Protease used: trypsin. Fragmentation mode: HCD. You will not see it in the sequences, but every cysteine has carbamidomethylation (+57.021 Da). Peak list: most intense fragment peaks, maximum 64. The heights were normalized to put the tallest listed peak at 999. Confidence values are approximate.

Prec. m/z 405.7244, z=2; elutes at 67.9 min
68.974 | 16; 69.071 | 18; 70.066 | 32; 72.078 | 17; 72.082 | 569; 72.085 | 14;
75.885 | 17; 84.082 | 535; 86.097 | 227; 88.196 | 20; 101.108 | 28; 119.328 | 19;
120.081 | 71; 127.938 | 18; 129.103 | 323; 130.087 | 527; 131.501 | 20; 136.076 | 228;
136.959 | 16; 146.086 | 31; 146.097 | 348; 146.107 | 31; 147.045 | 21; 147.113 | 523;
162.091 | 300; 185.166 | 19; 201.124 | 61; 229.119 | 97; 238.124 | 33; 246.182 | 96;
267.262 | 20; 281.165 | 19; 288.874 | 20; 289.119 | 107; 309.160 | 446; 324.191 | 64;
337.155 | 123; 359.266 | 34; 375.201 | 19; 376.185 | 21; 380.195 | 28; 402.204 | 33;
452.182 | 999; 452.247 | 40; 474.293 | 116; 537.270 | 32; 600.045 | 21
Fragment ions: 147.113: y1 +K, 246.182: y2 +V, 359.266: y3 +L, 324.191: y6++ +NSS, 452.182: b4, 129.103: y1-H2O, 130.087: y1-NH3, 337.155: a3, 201.124: int SL, 72.082: imm(V), 84.082: imm(K-NH3), 86.097: imm(L/I), 101.108: imm(K), 136.076: imm(Y)
Top hit: YNSSLVK (moderate)